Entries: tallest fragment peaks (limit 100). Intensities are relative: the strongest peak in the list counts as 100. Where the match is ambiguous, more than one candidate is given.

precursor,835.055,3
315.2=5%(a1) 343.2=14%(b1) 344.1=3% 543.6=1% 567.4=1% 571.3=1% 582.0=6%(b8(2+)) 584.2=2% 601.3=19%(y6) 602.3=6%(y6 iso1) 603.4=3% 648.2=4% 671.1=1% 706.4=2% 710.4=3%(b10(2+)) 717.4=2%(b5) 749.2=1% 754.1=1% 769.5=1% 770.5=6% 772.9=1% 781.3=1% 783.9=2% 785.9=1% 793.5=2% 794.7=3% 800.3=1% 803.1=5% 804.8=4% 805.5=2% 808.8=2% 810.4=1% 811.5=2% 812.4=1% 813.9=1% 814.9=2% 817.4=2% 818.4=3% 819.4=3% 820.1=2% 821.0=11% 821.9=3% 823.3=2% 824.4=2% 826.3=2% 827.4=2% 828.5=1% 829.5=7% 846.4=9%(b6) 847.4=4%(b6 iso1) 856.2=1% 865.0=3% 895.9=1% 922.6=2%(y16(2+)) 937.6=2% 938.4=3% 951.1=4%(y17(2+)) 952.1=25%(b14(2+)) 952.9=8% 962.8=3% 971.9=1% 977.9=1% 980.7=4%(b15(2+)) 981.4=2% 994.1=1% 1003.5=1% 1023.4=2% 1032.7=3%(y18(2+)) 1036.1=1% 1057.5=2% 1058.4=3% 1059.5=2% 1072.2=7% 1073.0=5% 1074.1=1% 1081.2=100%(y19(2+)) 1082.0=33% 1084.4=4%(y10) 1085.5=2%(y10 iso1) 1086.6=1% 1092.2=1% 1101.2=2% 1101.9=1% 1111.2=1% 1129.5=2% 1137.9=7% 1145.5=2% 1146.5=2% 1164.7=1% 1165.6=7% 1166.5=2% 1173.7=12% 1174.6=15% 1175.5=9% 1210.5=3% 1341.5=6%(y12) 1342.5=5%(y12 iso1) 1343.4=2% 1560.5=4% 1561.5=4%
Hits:
* [TMT6plex]-LPYGGQ[Deamidated]C[Carbamidomethyl]RPC[Carbamidomethyl]PC[Carbamidomethyl]PEGPGSQR | 98%
Calculated mass: 2502.1405 Da | Protein: Laminin subunit beta-2 (LAMB2, P55268) | Location: 918-937 | Organism: Homo sapiens | Order taken from the database: C7-R8, P9-C10, P11-E14, P16-R20

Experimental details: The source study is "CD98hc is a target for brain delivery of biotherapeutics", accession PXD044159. Sample organism: Homo sapiens. enzyme=trypsin. The fragmentation method was CID, and the measurements were made on Orbitrap Fusion. MS2 resolution: low (0.5 m/z tolerance).